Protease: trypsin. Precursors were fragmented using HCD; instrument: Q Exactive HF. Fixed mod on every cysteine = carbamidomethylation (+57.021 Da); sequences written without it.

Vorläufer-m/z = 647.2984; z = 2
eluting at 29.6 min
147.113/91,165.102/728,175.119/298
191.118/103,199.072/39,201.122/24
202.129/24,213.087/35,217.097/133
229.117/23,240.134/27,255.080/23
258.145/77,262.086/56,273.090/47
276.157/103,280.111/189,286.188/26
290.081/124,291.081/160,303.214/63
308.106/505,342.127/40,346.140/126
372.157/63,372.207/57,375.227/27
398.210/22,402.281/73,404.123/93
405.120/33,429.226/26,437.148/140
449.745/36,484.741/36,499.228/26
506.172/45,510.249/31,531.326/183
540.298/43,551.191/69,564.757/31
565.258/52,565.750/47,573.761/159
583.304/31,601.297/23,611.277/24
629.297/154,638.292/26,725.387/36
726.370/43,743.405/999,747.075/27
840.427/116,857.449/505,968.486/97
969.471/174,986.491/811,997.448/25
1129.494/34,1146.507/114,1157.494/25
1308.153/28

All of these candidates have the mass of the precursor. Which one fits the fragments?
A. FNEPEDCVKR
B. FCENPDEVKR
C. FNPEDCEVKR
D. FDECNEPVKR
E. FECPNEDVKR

FCENPDEVKR, labeled B. Totals of matched b and y ions: 5 for A, 14 for B, 6 for C, 5 for D and 8 for E.

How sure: 99%
Fragment assignments:
* 175.119 = y1
* 201.122 = int(EV-CO)
* 213.087 = int(PD)
* 229.117 = int(EV)
* 262.086 = int(CE-CO)
* 280.111 = a2
* 286.188 = y2-NH3
* 290.081 = int(CE)
* 303.214 = y2
* 308.106 = b2
* 342.127 = int(PDE)
* 372.207 = y6++
* 402.281 = y3
* 404.123 = int(CEN)
* 429.226 = y7++
* 437.148 = b3
* 484.741 = y8-H2O++
* 531.326 = y4
* 551.191 = b4
* 564.757 = y9-H2O++
* 565.258 = y9-NH3++
* 573.761 = y9++
* 638.292 = p-H2O++
* 725.387 = y6-H2O
* 726.370 = y6-NH3
* 743.405 = y6
* 840.427 = y7-NH3
* 857.449 = y7
* 968.486 = y8-H2O
* 969.471 = y8-NH3
* 986.491 = y8
* 1129.494 = y9-NH3
* 1146.507 = y9